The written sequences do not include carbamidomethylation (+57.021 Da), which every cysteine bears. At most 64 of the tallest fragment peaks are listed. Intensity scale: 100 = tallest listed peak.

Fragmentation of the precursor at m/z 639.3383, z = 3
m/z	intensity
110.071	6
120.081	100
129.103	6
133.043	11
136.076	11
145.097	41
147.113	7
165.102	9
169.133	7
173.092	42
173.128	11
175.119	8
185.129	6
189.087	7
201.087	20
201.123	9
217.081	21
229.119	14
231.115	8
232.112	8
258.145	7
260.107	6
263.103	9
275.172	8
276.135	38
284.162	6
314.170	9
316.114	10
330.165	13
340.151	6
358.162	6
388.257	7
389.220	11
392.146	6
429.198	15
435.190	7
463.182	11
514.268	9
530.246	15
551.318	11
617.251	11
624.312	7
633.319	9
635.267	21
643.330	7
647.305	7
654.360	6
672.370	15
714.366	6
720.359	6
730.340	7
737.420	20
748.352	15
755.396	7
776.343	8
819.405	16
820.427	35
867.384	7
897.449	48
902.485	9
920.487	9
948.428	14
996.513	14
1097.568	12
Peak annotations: 147.113 y1 +K; 275.172 y2 +Q; 388.257 y3 +L; 551.318 y4 +Y; 737.420 y6 +VS; 897.449 y7 +C; 996.513 y8 +V; 1097.568 y9 +T; 276.135 b2 +FQ; 389.220 b3 +I; 672.370 b6 +PSV; 920.487 b8 +FT; 129.103 y1-H2O; 258.145 y2-NH3; 755.396 y13-H2O^2+; 654.360 b6-H2O; 902.485 b8-H2O; 284.162 int PSV; 120.081 immonium F; 133.043 immonium C(cam); 136.076 immonium Y
Shortlist:
  FQIPSVFTVCVSYLQK (0.99)
Modified residues: only the fixed ones; Theoretical neutral mass: 1914.9914 Da; Precursor error: +0.9 ppm; Bond coverage: 11 of 15; Source protein: Kelch-like protein 41 (Klhl41, A2AUC9); Protein's organism: Mus musculus; Neutral mass: 1914.993 Da

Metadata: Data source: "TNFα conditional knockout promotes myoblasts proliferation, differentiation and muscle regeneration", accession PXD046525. Origin (species): Mus musculus. Conditions of this sample: material: primary myoblasts; genotype: floxed control (Tnf flox); time: 2 days differentiation; extract: cytoplasmic protein fraction. Proteins were subjected to digestion with trypsin. Tandem mass spectra were obtained on Orbitrap Exploris 480 by means of HCD fragmentation.